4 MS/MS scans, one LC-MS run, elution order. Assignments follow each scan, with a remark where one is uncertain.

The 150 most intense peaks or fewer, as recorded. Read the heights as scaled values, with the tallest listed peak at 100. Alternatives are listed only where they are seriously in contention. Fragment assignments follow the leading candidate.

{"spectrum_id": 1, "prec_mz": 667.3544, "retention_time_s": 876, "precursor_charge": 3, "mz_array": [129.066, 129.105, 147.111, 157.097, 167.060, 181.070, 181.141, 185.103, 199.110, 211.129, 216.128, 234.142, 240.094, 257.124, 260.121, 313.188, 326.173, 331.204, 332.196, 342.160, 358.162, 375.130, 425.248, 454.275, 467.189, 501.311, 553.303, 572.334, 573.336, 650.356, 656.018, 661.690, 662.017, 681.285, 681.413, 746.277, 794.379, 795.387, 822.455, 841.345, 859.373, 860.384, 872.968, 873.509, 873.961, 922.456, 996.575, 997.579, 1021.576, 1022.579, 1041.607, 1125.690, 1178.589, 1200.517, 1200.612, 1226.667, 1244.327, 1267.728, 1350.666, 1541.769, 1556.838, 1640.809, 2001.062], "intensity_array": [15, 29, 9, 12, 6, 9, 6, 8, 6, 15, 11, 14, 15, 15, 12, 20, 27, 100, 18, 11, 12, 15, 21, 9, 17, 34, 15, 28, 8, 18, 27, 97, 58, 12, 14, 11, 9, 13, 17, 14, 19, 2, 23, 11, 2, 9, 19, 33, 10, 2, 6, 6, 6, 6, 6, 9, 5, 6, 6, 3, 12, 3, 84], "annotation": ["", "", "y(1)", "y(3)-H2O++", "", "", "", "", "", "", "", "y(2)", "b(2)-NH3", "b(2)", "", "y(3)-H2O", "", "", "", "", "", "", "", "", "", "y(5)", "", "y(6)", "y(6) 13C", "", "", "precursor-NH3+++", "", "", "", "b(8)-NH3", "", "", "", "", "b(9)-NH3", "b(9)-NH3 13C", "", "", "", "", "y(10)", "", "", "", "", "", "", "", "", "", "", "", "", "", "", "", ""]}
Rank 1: QQTSGM(+15.99)GGIKPDLVAGIPSK
Posterior probability: 90%
Competing matches: none
Formula: C85H146N24O29S | Stretches of unproven order: T3-K10, P11-V14, G16-P18

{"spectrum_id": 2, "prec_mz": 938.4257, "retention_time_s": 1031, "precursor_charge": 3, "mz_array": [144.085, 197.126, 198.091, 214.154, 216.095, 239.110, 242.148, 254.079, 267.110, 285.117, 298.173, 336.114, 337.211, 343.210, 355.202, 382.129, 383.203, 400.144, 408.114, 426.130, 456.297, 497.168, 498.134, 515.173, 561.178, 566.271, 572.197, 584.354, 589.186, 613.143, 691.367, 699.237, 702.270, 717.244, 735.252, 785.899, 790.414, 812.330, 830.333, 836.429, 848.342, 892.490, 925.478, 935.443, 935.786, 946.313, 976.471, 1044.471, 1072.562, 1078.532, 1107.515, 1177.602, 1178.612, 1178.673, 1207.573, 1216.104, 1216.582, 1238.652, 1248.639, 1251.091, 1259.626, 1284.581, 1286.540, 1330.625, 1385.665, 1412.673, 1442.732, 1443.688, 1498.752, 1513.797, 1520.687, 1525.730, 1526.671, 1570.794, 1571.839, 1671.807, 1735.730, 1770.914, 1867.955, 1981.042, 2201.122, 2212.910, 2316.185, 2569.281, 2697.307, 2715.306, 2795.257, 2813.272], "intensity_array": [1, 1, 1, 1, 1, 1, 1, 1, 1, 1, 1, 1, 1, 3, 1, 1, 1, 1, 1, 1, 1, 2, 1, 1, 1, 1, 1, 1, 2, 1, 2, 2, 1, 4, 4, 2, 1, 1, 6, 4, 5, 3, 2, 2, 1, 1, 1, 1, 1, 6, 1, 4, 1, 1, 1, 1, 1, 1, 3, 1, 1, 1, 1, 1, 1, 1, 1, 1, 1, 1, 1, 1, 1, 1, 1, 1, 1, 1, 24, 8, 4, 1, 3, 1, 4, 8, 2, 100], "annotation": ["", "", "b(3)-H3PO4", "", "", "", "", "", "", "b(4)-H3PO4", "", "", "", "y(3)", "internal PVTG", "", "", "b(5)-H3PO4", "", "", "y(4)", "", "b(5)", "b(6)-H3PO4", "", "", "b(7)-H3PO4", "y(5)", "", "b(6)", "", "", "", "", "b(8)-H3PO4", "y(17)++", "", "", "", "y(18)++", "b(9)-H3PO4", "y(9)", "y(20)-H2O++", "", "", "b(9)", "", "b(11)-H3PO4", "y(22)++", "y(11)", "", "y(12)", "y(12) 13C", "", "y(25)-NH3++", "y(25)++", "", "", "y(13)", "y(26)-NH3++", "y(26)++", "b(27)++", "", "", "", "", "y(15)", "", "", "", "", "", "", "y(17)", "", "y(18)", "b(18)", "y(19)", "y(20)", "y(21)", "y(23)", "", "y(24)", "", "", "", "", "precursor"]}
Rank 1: AGS(+79.97)SDDGYLPVTGAGHAVGEGGGHQLPAR
Posterior probability: 60%
Competing matches: AGSS(+79.97)DDGYLPVTGAGHAVGEGGGHQLPAR, probability 40%
The doubt is over which residue is modified.

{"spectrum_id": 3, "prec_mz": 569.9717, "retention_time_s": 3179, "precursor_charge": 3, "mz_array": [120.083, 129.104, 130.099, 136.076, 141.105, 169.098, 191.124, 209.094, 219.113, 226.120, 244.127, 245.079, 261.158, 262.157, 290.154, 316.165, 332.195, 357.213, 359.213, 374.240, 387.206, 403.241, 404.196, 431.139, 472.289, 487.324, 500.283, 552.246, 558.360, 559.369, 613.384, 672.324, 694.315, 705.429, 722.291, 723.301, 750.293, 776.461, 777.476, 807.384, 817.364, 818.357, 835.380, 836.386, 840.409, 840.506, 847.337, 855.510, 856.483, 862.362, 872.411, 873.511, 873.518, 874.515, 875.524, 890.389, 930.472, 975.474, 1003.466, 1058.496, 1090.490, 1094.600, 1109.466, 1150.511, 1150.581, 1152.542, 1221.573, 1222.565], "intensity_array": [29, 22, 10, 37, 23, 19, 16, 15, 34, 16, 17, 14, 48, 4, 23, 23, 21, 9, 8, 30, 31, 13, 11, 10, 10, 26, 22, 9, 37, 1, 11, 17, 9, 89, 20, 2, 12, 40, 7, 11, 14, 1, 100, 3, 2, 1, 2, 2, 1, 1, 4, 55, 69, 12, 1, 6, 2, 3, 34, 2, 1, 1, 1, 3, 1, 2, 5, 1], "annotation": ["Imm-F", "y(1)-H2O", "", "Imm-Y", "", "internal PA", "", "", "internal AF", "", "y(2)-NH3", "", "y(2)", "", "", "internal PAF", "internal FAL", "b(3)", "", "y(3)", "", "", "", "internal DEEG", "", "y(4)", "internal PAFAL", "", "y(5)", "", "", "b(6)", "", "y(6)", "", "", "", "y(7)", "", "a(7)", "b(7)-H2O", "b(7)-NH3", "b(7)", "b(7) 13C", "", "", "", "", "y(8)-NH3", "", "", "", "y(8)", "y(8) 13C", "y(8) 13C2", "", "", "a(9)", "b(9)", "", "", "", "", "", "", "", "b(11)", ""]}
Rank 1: IKDEEGYPAFALINK
Posterior probability: 99%
Competing matches: none
Formula: C79H122N18O24 | Stretches of unproven order: I1-D3, E4-G6, N14-K15

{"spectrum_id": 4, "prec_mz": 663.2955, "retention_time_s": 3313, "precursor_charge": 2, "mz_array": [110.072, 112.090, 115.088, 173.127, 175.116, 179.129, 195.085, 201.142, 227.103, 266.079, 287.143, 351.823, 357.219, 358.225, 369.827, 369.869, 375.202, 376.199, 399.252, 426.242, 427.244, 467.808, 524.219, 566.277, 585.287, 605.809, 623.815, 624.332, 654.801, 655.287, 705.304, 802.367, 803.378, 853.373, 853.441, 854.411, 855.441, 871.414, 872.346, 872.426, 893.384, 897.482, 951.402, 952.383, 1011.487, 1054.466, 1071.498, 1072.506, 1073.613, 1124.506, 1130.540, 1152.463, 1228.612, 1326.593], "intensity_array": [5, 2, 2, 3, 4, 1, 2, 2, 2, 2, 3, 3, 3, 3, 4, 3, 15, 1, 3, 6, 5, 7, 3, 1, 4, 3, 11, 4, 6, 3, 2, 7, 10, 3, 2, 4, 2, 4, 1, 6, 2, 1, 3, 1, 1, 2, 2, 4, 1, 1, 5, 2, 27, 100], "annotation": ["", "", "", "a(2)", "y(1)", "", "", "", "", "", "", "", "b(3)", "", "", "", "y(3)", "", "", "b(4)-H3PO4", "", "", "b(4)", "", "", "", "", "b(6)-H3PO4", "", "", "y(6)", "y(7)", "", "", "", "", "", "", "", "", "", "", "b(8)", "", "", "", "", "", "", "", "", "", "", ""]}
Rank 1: SLRS(+79.97)PTNDAER
Posterior probability: 95%
Competing matches: none
Formula: C49H85N18O23P | Stretches of unproven order: S1-R3, T6-D8, A9-E10

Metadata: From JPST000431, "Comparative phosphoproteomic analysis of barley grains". The study asks how abscisic acid signalling through protein phosphorylation changes during after-ripening, when barley seed dormancy is lost. Phosphoproteomes of embryos from barley grains were compared. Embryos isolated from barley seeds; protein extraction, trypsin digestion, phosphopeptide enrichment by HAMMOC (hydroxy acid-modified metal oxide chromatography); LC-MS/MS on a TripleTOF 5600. Sample details: organism: Hordeum vulgare; material: seed embryo; extract: phosphopeptide enrichment (HAMMOC). The peptides come from proteins digested with trypsin. Which instrument? TripleTOF 5600.